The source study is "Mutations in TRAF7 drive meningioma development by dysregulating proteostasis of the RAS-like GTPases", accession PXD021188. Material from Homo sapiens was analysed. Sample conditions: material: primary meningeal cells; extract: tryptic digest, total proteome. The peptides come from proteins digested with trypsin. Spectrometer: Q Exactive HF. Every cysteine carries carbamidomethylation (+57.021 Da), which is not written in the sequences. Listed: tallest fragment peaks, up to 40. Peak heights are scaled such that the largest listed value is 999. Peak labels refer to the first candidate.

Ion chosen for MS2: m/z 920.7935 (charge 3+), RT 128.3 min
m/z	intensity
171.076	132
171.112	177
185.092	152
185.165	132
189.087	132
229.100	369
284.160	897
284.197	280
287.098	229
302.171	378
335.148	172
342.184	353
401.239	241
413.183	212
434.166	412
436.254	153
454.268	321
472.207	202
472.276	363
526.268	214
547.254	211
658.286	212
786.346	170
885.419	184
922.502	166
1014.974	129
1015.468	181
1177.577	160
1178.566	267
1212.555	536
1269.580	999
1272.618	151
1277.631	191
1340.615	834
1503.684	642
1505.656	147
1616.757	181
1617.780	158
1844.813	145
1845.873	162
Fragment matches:
1269.580	y(10)
284.160	b(3)-18
1340.615	y(11)
1503.684	y(12)
1212.555	y(9)
302.171	b(3)
229.100	int(PM)
472.276	b(5)
342.184	int(PML)
454.268	b(5)-18
284.197	int(IVA)
401.239	b(4)
526.268	int(PSPML)
413.183	int(PSPM)
658.286	y(4)
472.207	y(3)
1277.631	y(22)-18^2+
885.419	y(6)
1015.468	y(17)^2+ isotope
1616.757	y(13)
171.112	int(VA)
335.148	y(2)
786.346	y(5)
185.092	int(PS)
189.087	b(2)
171.076	b(2)-18
1014.974	y(17)^2+
Top hit: STIVAIFPSPMLYAGPTEVQWHCR - 99%
PTMs: only the fixed ones; Chemical formula: C126H190N32O34S2; Calculated monoisotopic mass: 2759.3564 Da; Precursor error: +0.8 ppm; Share of listed intensity explained: 78%; Backbone bonds with an ion: 15 of 23; Protein's organism: Homo sapiens; Stretches of unproven order: S1-T2, I6-F7, P8-M11, P16-E18, C23-R24